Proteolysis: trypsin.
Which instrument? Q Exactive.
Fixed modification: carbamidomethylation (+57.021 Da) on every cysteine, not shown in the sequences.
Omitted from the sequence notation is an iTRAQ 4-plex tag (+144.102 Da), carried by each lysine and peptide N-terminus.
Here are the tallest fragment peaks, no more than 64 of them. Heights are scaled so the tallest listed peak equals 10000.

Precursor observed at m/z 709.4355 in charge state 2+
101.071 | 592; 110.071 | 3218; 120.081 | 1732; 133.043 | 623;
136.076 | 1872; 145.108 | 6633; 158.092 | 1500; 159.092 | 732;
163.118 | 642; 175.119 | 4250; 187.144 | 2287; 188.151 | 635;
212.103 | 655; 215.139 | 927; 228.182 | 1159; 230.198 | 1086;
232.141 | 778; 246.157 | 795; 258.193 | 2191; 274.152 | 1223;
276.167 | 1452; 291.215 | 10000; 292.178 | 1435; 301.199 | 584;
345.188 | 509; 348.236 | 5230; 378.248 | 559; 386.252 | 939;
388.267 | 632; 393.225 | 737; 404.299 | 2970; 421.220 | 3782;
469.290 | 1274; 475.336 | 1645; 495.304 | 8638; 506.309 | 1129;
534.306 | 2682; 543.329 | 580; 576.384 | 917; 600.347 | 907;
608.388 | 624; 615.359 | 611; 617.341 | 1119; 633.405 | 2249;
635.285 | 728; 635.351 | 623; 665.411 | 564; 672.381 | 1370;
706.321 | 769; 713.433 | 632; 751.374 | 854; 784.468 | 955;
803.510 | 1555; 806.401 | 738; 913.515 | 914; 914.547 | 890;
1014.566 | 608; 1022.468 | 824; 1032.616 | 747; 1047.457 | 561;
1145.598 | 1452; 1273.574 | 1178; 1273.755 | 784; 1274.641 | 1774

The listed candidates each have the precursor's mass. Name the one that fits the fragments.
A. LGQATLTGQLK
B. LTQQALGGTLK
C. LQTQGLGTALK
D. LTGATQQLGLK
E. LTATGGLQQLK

Answer: C
Totals of matched b and y ions: 6 for A, 7 for B, 12 for C, 4 for D and 4 for E.

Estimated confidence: very high
Fragment matches: imm. Q (101.071), cleaved tag (145.108), a1 (230.198), b1 (258.193), y1 (291.215), b2 (386.252), y2 (404.299), b3-H2O (469.290), y3 (475.336), y4 (576.384), b4 (615.359), y5 (633.405), b5 (672.381), y7 (803.510), y8-NH3 (914.547), b9 (1014.566), y9 (1032.616)